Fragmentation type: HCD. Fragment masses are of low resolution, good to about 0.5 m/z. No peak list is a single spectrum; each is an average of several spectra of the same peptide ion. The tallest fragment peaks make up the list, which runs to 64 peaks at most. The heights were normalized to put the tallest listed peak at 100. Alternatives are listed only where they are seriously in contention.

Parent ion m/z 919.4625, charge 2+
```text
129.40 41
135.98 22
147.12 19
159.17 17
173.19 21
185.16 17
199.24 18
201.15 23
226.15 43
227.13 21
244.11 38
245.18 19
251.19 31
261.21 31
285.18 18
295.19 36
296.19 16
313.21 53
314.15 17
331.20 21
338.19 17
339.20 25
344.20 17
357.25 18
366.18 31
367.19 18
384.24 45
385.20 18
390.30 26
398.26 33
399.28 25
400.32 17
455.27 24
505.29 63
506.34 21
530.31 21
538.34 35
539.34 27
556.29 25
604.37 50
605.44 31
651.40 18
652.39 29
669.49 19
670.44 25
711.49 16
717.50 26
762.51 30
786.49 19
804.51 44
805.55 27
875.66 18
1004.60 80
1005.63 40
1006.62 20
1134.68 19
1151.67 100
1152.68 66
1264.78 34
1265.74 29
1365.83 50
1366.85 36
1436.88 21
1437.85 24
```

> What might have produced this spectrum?
ENSAATLFSLSIVDENK, probability 99%

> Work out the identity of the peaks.
  147.12 y1
  226.15 b2-H2O
  244.11 b2
  261.21 y2
  313.21 b3-H2O
  331.20 b3
  384.24 b4-H2O
  390.30 y3
  455.27 b5-H2O
  505.29 y4
  506.34 y4 M+1
  556.29 b6-H2O
  604.37 y5
  669.49 b7-H2O
  670.44 b7-NH3
  717.50 y6
  786.49 y7-H2O
  804.51 y7
  805.55 y7 M+1
  1004.60 y9
  1005.63 y9 M+1
  1134.68 y10-NH3
  1151.67 y10
  1152.68 y10 M+1
  1264.78 y11
  1265.74 y11 M+1
  1365.83 y12
  1366.85 y12 M+1
  1436.88 y13

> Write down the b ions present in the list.
b2 and b3.